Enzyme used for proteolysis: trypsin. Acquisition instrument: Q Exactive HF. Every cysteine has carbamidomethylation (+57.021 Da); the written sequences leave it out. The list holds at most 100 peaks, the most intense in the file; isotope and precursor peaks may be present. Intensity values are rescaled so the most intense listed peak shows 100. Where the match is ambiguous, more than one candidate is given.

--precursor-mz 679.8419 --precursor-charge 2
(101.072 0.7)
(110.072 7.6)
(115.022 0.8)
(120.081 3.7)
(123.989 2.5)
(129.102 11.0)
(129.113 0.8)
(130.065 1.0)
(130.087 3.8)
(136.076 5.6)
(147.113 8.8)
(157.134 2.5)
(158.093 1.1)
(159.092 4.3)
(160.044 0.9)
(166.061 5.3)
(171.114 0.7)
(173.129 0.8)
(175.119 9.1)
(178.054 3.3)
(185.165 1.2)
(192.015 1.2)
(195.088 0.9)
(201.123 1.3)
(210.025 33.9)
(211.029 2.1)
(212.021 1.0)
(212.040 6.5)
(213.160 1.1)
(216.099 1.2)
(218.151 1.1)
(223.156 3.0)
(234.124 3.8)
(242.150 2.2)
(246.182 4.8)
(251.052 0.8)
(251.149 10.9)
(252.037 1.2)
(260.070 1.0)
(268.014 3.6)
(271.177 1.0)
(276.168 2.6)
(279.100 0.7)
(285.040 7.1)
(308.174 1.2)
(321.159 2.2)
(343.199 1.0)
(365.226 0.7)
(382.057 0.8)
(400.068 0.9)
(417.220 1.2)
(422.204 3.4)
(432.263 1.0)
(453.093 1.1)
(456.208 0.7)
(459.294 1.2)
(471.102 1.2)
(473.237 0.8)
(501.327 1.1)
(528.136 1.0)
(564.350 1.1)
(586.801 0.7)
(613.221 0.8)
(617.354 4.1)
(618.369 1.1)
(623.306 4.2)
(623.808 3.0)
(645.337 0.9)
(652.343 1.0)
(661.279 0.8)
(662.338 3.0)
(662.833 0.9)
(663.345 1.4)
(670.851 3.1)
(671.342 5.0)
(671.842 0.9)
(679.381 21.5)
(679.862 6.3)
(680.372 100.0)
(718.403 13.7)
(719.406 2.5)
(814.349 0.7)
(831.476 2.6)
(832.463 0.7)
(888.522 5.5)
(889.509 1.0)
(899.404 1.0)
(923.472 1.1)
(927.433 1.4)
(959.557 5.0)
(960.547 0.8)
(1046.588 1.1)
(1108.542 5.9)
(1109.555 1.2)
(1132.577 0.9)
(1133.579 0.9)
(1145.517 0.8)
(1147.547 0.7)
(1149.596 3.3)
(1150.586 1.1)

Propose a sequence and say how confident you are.
LHGQAEAGYWVK, good

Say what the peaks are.
129.102 -> y1-H2O, 251.149 -> b2, 147.113 -> y1, 110.072 -> imm(H), 1108.542 -> y10, 136.076 -> imm(Y), 671.342 -> parent-NH3²⁺, 246.182 -> y2, 159.092 -> imm(W), 623.306 -> y11²⁺, 130.087 -> y1-NH3, 670.851 -> parent-H2O²⁺, 223.156 -> a2, 623.808 -> y11²⁺ iso1, 927.433 -> b9, 308.174 -> b3, 1109.555 -> y10 iso1, 923.472 -> y8, 432.263 -> y3, 652.343 -> y5, 671.842 -> parent-NH3²⁺ iso1, 101.072 -> imm(Q)

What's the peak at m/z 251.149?
m/z 251.149: b2, the first 2 residues (LH), charge 1+.